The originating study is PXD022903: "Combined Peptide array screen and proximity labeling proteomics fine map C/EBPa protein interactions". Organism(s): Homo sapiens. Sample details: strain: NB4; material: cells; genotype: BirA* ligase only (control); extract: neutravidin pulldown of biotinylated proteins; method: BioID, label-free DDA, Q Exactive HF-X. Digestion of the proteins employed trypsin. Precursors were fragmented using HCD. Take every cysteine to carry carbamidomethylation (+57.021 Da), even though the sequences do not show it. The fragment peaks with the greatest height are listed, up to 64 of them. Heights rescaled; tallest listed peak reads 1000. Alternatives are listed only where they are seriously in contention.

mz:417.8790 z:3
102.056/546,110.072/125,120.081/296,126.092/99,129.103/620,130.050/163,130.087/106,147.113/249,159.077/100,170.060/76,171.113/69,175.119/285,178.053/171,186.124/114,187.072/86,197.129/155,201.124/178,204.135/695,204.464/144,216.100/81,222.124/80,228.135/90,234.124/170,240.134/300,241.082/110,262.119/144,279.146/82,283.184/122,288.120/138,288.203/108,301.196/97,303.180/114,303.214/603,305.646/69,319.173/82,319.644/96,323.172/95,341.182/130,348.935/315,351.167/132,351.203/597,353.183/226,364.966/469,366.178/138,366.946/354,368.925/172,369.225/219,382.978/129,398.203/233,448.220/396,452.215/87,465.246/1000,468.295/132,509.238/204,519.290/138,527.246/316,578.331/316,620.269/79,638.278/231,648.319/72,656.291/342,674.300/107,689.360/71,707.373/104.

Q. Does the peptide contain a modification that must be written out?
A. None.

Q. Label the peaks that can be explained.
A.
147.113: y1 +K
204.135: y2 +G
351.203: y3 +F
465.246: y4 +N
578.331: y5 +I
707.373: y6 +E
674.300: b6
129.103: y1-18
130.087: y1-17
186.124: y2-18
448.220: y4-17
689.360: y6-18
240.134: b2-18
341.182: b3-18
398.203: b4-18
527.246: b5-18
656.291: b6-18
102.056: a1
159.077: int. TG
187.072: int. GE
228.135: int. IN
234.124: int. NF-28
262.119: int. NF
288.120: int. TGE
120.081: imm. F

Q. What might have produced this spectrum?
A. EKTGEEINFGK
Assignment confidence: near certain

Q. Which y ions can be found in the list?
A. y1, y2, y3, y4, y5 and y6.

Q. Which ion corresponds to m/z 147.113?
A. The peak at m/z 147.113 belongs to y1, i.e. the last residue (K), charge 1+.

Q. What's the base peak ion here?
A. Ion y4 is the peak at m/z 465.246: the last 4 residues (NFGK), charge 1+.